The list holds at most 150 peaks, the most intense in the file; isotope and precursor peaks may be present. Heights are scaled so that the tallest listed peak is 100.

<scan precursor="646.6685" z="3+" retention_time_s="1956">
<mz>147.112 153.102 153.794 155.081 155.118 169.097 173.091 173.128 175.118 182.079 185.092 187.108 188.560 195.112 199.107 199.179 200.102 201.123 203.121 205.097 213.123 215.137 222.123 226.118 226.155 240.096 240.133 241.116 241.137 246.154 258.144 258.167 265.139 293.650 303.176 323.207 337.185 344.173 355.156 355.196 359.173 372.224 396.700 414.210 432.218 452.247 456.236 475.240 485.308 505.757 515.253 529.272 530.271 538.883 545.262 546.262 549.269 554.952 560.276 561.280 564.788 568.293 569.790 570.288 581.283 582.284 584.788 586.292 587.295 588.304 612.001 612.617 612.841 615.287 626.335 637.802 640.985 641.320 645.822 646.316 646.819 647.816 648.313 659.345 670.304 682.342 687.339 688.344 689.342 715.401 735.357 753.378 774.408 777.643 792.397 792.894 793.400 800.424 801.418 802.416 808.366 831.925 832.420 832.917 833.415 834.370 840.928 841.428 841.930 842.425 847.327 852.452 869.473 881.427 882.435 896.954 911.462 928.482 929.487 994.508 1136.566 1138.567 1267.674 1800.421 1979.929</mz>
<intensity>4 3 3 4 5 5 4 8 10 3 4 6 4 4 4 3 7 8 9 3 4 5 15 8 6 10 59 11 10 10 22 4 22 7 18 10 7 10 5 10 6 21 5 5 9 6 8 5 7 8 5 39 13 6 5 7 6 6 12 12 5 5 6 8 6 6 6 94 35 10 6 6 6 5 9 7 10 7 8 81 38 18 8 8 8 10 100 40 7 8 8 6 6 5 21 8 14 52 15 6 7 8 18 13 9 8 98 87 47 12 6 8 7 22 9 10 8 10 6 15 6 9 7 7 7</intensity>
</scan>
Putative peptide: KEPPKEETAQLTGPEAGR
ID confidence: near certain, 98%
Not ruled out: none
Mods: none | Monoisotopic mass: 1936.9854 Da | Precursor error: -0.9 ppm | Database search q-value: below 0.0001 | Protein match: Protein PRRC2A (PRRC2A, P48634) | Residues: 883-900
Peak labels:
| m/z | ion |
|---|---|
| 687.339 | y7 |
| 840.928 | y16^2 |
| 586.292 | y6 |
| 841.428 | y16^2 M+1 |
| 240.133 | b2-H2O |
| 800.424 | y8 |
| 841.930 | y16^2 M+2 |
| 688.344 | y7 M+1 |
| 529.272 | y5 |
| 587.295 | y6 M+1 |
| 265.139 | y5^2 |
| 258.144 | b2 |
| 792.397 | y15^2 |
| 303.176 | y3 |
| 832.420 | y16-NH3^2 |
| 793.400 | y15^2 M+2 |
| 832.917 | y16-NH3^2 M+1 |
| 530.271 | y5 M+1 |
| 842.425 | y16^2 M+3 |
| 241.116 | b2-NH3 |
| 355.196 | b3 |
| 323.207 | internal-PPK |
| 588.304 | y6 M+2 |
| 344.173 | y7^2 |
| 640.985 | precursor-NH3^3 |
| 175.118 | y1 |
| 682.342 | internal-PPKEET |
| 928.482 | y9 |
| 241.137 | b2-H2O M+1 |
| 626.335 | b11^2 |
| 1138.567 | b10 |
| 833.415 | y16-NH3^2 M+2 |
| 432.218 | y4 |
| 505.757 | b9^2 |
| 911.462 | y9-NH3 |
| 570.288 | b10^2 M+1 |
| 735.357 | y14-NH3^2 |
| 831.925 | y16-H2O^2 |
| 792.894 | y15^2 M+1 |
| 456.236 | y9-NH3^2 |
| 200.102 | internal-AQ |
| 641.320 | precursor-NH3^3 M+1 |
| 337.185 | b3-H2O |
| 293.650 | y6^2 |
| 689.342 | y7 M+2 |
| 569.790 | b10^2 |
| 226.155 | internal-PK |
| 452.247 | b4 |
| 929.487 | y9 M+1 |
| 215.137 | internal-LT |
| 414.210 | y4-H2O |
| 169.097 | b3-H2O^2 |
| 155.081 | internal-GP |
| 173.091 | internal-TA |
| 195.112 | internal-PP |

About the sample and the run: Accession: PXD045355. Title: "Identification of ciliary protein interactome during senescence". The sample was prepared from Homo sapiens. The sample: strain: RPTEC/TERT1; material: renal proximal tubular epithelial cells; genotype: APEX2 only; extract: streptavidin enrichment of biotinylated proteins. Protease used: trypsin. Recorded on Q Exactive.